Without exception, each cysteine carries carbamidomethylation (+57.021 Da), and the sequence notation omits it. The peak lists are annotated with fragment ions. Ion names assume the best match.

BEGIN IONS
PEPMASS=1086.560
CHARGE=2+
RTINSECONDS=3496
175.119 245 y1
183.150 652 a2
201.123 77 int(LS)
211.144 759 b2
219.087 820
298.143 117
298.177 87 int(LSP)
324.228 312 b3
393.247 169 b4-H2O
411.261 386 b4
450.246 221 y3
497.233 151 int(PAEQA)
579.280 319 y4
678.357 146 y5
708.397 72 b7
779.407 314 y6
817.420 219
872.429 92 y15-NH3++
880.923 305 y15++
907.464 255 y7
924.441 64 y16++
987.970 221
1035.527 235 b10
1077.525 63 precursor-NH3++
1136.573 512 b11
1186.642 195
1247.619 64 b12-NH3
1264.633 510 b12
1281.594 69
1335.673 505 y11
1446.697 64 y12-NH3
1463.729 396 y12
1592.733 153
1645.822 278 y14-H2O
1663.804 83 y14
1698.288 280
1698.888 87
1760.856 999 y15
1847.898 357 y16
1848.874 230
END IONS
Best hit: PLLSPAEQAQTQQTVEQFR via the M+1 peak 0.90
Elemental formula: C94H151N27O32
Theoretical neutral mass: 2170.1018 Da
Explained intensity: 78%
Precursor neutral mass: 2171.105 Da (M+1 peak)
Residues whose order the peaks leave open: P1-L2, A6-E7, A9-Q10, Q17-F18

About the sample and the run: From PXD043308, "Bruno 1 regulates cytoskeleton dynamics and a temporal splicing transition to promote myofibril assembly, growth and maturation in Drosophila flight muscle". Sample organism: Drosophila melanogaster. The study examines how the CELF family RNA-binding protein Bruno 1 (Bru1) controls myofibril assembly, growth and maturation and a developmental splicing transition in Drosophila indirect flight muscle. Whole-proteome label-free mass spectrometry compared control (w1118) and bru1 mutant (bru1M2) flight muscle at 72 h after puparium formation and in 1-day adults, with 4 biological replicates per genotype, alongside mRNA-Seq. Sample details: material: flight muscle. Peptides were produced with trypsin as the protease. MS instrument: Q Exactive HF | fragmentation: HCD.